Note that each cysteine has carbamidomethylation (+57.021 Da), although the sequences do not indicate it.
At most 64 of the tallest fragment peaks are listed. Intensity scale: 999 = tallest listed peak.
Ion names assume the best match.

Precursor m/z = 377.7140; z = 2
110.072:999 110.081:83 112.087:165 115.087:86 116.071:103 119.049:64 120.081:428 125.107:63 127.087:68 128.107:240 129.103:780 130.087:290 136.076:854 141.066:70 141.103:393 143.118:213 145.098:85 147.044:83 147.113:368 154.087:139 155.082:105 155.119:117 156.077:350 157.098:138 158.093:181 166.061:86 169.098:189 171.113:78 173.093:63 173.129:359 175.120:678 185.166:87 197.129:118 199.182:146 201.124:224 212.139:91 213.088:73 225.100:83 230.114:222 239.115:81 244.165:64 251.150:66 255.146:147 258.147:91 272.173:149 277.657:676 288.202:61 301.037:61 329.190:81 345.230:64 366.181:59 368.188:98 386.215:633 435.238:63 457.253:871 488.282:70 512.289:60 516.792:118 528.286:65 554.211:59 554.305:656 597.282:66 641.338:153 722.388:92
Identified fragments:
| m/z | ion |
|---|---|
| 175.12 | y1+ |
| 272.17 | y2+ |
| 386.22 | y4+ |
| 457.25 | y5+ |
| 554.31 | y6+ |
| 277.66 | y6++ |
| 641.34 | y7+ |
| 201.12 | b2+ |
| 158.09 | y1-NH3+ |
| 255.15 | y2-NH3+ |
| 173.13 | a2+ |
| 112.09 | R-NH3 immonium |
Best match: LSPAGGPR (prob. 99%)
PTMs: none
Calculated monoisotopic mass: 753.4133 Da
Mass error: +0.1 ppm
Explained intensity: 36%
Bonds covered: 6 of 7
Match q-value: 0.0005
Protein: Nephrin (NPHS1, O60500)
Location: 688-695
Protein's organism: Homo sapiens
Precursor neutral mass: 753.413 Da
Order not fixed by the main ion series: none

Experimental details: This sample is of Homo sapiens origin. Experimental condition: material: laser-microdissected glomeruli from FFPE kidney biopsy. Proteolysis: trypsin. The spectra come from Orbitrap Fusion Lumos, and fragmentation was by HCD.